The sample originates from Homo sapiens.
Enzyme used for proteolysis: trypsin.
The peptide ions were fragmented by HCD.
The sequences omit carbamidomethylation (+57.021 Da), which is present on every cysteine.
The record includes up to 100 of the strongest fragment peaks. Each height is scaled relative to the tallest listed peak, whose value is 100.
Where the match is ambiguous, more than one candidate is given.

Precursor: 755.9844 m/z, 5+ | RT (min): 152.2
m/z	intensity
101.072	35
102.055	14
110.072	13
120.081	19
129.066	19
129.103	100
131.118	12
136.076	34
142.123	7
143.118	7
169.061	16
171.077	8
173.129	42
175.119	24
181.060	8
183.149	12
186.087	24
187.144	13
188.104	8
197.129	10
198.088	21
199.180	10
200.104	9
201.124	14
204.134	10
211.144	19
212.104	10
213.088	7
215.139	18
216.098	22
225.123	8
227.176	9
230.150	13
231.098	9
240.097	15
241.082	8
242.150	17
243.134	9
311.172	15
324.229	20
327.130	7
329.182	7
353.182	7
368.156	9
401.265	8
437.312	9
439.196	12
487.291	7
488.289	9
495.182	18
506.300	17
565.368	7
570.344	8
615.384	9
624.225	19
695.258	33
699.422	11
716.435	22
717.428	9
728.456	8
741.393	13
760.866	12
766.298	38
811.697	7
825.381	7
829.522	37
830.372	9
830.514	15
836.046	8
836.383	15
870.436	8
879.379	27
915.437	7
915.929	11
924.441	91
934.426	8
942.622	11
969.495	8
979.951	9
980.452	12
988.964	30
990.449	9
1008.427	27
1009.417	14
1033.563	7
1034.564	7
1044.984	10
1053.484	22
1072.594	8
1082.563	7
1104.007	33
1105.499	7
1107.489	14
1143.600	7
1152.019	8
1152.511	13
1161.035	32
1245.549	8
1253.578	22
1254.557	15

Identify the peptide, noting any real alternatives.
LTKYPLLLQSIGQNTEEPTEREKVELAAECCR (confidence 0.99)

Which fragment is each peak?
924.441 [y(15)++], 173.129 [internal SI-CO], 766.298 [y(6)+], 829.522 [b(7)+], 101.072 [imm. Q], 136.076 [imm. Y], 1104.007 [y(18)++], 695.258 [y(5)+], 1161.035 [y(19)++], 988.964 [y(16)++], 879.379 [y(7)+], 1008.427 [y(8)+], 175.119 [y(1)+], 186.087 [internal GQ], 716.435 [b(6)+], 1053.484 [y(17)++], 1253.578 [y(21)++], 216.098 [internal QS], 198.088 [internal QS-H2O], 324.229 [internal PLL], 624.225 [y(4)+], 211.144 [internal PL], 215.139 [b(2)+], 495.182 [y(3)+], 242.150 [internal LQ], 506.300 [b(4)+], 311.172 [internal LQS-H2O], 836.383 [y(21)+++ isotope], 201.124 [internal SI], 1107.489 [y(9)+], 102.055 [imm. E], 741.393 [internal PTEREK], 187.144 [a(2)+], 1152.511 [y(19)-NH3++], 230.150 [internal TK], 183.149 [internal PL-CO], 980.452 [y(16)-NH3++], 760.866 [y(12)++], 915.929 [y(15)-NH3++], 199.180 [internal LL-CO], 1044.984 [y(17)-NH3++], 197.129 [b(2)-H2O+], 979.951 [y(16)-H2O++], 437.312 [internal PLLL], 227.176 [internal LL], 488.289 [b(4)-H2O+], 231.098 [internal TE], 243.134 [internal EL], 570.344 [b(10)-H2O++], 225.123 [internal EL-H2O], 836.046 [y(21)+++], 188.104 [internal QS-CO], 1152.019 [y(19)-H2O++], 213.088 [internal TE-H2O], 487.291 [internal YPLL], 915.437 [y(15)-H2O++], 825.381 [y(13)++], 565.368 [internal PLLLQ], 329.182 [internal LQS]

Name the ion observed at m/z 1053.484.
Identity of m/z 1053.484: y(17)++ - the last 17 residues (EEPTEREKVELAAECCR), charge 2+.

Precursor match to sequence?
Calc. m/z 755.9857, error -1.7 ppm.

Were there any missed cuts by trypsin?
Missed cleavage count: 3; located after K3, R21 and K23.

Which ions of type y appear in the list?
y1, y3, y4, y5, y6, y7, y8, y9, y12, y13, y15, y16, y17, y18, y19 and y21.